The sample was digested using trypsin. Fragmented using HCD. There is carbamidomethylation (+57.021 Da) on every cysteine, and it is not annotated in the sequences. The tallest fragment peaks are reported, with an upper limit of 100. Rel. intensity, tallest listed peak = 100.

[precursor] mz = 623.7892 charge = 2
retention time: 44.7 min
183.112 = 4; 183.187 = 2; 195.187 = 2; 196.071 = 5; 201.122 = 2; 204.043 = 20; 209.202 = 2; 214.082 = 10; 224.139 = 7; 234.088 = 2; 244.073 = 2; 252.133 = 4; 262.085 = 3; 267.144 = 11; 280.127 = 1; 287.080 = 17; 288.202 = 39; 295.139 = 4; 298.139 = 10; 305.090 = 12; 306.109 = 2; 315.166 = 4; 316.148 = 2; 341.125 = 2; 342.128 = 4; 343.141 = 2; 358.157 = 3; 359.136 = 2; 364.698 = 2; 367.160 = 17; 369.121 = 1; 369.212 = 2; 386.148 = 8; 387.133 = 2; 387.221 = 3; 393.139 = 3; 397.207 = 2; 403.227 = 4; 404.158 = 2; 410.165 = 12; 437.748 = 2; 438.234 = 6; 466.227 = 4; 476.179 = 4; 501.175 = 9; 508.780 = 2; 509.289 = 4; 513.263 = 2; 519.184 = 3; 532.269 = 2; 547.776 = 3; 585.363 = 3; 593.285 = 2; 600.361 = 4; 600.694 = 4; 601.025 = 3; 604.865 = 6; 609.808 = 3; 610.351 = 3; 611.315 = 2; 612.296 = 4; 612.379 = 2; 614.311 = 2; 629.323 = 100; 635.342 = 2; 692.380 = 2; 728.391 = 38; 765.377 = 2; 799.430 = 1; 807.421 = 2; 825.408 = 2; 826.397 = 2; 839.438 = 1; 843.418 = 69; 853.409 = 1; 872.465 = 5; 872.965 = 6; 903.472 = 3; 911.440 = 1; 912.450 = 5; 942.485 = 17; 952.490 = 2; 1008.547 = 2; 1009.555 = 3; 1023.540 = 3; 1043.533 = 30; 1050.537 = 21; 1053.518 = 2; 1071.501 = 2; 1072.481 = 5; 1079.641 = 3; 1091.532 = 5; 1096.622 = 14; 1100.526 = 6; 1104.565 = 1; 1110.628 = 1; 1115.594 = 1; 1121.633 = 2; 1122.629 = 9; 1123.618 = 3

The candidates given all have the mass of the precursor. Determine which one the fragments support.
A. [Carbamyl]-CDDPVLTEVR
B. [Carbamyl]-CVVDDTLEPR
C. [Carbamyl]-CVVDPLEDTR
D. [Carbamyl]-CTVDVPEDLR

[Carbamyl]-CTVDVPEDLR (D). Matches (b and y ions) = 4 for A, 3 for B, 3 for C and 14 for D.

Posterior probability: 0.99
Fragment matches:
183.112	internal TV-H2O
201.122	internal TV
204.043	b1
287.080	b2-H2O
288.202	y2
298.139	internal TVD-H2O
305.090	b2
315.166	y5²⁺
316.148	internal TVD
342.128	internal PED
358.157	internal EDL
364.698	y6²⁺
386.148	b3-H2O
403.227	y3
404.158	b3
501.175	b4-H2O
513.263	y9-H2O²⁺
519.184	b4
532.269	y4
611.315	y5-H2O
612.296	y5-NH3
629.323	y5
728.391	y6
825.408	y7-H2O
826.397	y7-NH3
843.418	y7
942.485	y8
1043.533	y9